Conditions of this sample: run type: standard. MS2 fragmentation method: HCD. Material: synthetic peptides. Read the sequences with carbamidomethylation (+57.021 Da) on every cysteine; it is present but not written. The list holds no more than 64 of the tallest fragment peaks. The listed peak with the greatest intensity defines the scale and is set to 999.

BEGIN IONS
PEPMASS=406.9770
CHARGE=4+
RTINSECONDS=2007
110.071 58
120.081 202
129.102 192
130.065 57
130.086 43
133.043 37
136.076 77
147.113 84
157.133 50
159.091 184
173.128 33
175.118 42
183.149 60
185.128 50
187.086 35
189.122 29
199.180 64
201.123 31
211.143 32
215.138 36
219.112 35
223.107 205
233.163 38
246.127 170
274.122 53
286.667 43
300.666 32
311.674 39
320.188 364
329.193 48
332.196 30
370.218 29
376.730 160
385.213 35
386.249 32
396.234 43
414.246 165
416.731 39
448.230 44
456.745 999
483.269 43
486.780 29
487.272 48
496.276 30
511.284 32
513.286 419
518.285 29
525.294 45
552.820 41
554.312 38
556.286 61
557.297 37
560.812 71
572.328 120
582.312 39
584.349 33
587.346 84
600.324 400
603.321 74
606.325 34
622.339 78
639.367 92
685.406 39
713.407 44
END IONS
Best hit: RVGTWICLPGRPGR
How sure: very strong, 99%
Mods: only the fixed ones; Intensity explained: 67%; Observed mass: 1623.879 Da; Order not shown by the fragments: R1-T4, P9-R11, P12-G13
Peak labels: 175.118 is y1, 329.193 is y3, 639.367 is y6, 320.188 is y6++, 376.730 is y7++, 456.745 is y8++, 513.286 is y9++, 606.325 is y10++, 414.246 is b4, 600.324 is b5, 300.666 is b5++, 713.407 is b6, 525.294 is y5-NH3, 622.339 is y6-NH3, 311.674 is y6-NH3++, 448.230 is y8-NH3++, 120.081 is b2-NH3++, 396.234 is b4-H2O, 582.312 is b5-H2O, 386.249 is a4, 572.328 is a5, 183.149 is internal LP-CO, 211.143 is internal LP, 246.127 is internal IC-CO, 274.122 is internal IC, 133.043 is Imm-C(cam), 159.091 is Imm-W